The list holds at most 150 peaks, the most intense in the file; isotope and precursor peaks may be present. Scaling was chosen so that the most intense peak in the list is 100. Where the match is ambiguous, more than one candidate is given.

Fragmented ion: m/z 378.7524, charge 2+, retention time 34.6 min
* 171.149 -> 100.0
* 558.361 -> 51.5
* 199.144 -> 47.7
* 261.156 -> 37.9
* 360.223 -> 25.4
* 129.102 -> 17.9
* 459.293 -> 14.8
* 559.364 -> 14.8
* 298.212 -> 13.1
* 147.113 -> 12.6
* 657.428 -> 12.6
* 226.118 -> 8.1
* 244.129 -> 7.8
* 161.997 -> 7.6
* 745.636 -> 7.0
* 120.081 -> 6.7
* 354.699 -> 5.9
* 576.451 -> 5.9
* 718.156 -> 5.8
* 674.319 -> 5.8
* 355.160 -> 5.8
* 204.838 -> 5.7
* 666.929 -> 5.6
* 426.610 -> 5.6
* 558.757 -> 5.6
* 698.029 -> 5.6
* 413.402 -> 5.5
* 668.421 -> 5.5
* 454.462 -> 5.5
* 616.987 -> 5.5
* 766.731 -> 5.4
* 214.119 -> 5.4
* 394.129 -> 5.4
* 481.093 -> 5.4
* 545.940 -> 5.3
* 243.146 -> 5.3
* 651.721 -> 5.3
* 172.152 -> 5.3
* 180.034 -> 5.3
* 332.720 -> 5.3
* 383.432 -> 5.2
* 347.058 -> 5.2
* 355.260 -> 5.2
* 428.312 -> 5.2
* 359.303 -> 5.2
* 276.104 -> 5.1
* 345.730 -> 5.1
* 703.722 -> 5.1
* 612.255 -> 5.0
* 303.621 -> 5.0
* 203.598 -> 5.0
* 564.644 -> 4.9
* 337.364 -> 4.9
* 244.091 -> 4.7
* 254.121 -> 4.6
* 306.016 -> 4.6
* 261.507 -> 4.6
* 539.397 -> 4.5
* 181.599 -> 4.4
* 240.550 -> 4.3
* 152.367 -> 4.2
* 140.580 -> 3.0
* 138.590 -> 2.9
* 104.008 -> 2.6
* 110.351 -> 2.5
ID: VVVVVNK (confidence 99%)
Chemical formula: C35H65N9O9
Theoretical neutral mass: 755.4905 Da
Matched intensity: 59%
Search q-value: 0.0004
Neutral mass: 755.490 Da
Order not fixed by the main ion series: none
Peaks accounted for: 147.113 (y(1)), 261.156 (y(2)), 360.223 (y(3)), 459.293 (y(4)), 558.361 (y(5)), 657.428 (y(6)), 199.144 (b(2)), 298.212 (b(3)), 129.102 (y(1)-H2O), 243.146 (y(2)-H2O), 244.129 (y(2)-NH3), 171.149 (a(2)), 214.119 (internal-VN), 172.152 (a(2) iso1), 559.364 (y(5) iso1)

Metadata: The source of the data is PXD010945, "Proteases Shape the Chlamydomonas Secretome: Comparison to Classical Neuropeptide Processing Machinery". The sample was sourced from Chlamydomonas reinhardtii. The sample: material: soluble secretome of mating gametes; extract: SDS-PAGE gel slice, tryptic digest. Digestion enzyme: trypsin. Mass spectrometer used: Orbitrap Fusion.